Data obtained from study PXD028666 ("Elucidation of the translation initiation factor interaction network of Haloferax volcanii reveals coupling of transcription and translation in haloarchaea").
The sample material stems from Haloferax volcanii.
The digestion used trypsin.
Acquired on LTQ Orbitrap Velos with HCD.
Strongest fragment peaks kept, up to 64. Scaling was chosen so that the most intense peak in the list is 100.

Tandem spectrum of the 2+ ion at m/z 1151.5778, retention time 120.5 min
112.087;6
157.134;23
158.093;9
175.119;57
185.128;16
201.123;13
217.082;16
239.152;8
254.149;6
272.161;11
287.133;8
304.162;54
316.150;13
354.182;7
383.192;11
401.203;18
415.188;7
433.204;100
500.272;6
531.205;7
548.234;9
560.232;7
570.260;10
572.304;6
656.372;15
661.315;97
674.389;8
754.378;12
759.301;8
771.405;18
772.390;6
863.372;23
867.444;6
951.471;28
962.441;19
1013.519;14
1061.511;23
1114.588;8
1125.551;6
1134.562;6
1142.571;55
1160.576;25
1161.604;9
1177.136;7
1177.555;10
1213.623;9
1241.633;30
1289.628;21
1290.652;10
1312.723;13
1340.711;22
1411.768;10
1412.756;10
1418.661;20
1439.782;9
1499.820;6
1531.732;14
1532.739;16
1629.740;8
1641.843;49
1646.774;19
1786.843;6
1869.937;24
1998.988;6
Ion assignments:
m/z 175.119: y1
m/z 304.162: y2
m/z 433.204: y3
m/z 548.234: y4
m/z 661.315: y5
m/z 863.372: y7
m/z 962.441: y8
m/z 1061.511: y9
m/z 1160.576: y10
m/z 1289.628: y11
m/z 1418.661: y12
m/z 1531.732: y13
m/z 1646.774: y14
m/z 951.471: y16++
m/z 185.128: b2
m/z 272.161: b3
m/z 401.203: b4
m/z 500.272: b5
m/z 656.372: b6
m/z 771.405: b7
m/z 1013.519: b9
m/z 1142.571: b10
m/z 1241.633: b11
m/z 1340.711: b12
m/z 1439.782: b13
m/z 1641.843: b15
m/z 1869.937: b17
m/z 1998.988: b18
m/z 158.093: y1-NH3
m/z 287.133: y2-NH3
m/z 415.188: y3-H2O
m/z 531.205: y4-NH3
m/z 1629.740: y14-NH3
m/z 254.149: b3-H2O
m/z 383.192: b4-H2O
m/z 754.378: b7-NH3
m/z 867.444: b8-NH3
m/z 1125.551: b10-NH3
m/z 157.134: a2
m/z 201.123: internal-IS
m/z 217.082: internal-SE
m/z 316.150: internal-SEV
m/z 112.087: immonium R-NH3
m/z 1532.739: y13 M+1
Best candidate: AISEVRDIEEVVVSDLDEER
Confidence in the match: almost certain, 99%
Other possibilities: n/a
Mods: none
Molecular formula: C96H160N26O39
Calculated monoisotopic mass: 2301.1336 Da
Mass error: +3.2 ppm
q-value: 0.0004
Source protein: Alanine dehydrogenase (ala, A0A6C0UNH3)
Observed mass: 2301.141 Da
Stretches of unproven order: A1-I2, S14-D15